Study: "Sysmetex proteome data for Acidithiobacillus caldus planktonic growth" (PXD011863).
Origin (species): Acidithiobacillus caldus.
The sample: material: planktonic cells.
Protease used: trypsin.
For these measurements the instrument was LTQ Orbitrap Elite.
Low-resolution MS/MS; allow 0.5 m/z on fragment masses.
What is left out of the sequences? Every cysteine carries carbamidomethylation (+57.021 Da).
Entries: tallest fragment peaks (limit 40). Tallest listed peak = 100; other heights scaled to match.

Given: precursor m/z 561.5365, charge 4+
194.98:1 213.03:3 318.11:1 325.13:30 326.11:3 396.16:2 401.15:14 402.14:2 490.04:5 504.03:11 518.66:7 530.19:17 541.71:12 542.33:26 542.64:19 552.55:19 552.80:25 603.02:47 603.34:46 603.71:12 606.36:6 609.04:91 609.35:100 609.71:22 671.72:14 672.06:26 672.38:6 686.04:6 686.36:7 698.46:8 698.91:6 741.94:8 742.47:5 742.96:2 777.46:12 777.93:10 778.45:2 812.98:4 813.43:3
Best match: ETGMEAAASLADLVQHLPHPR - 90%
Modified residues: none
Theoretical neutral mass: 2242.1165 Da
Matched intensity: 30%
Species: Acidithiobacillus caldus
Stretches of unproven order: E1-M4, E5-A6, L10-A11, D12-R21
Assignments:
213.03  b_2-H2O
401.15  b_4-H2O
402.14  b_4-H2O 13C
530.19  b_5-H2O
542.33  y_15 3+
606.36  y_10 2+
609.35  y_17 3+
698.46  y_12 2+
741.94  y_13 2+
777.46  y_14 2+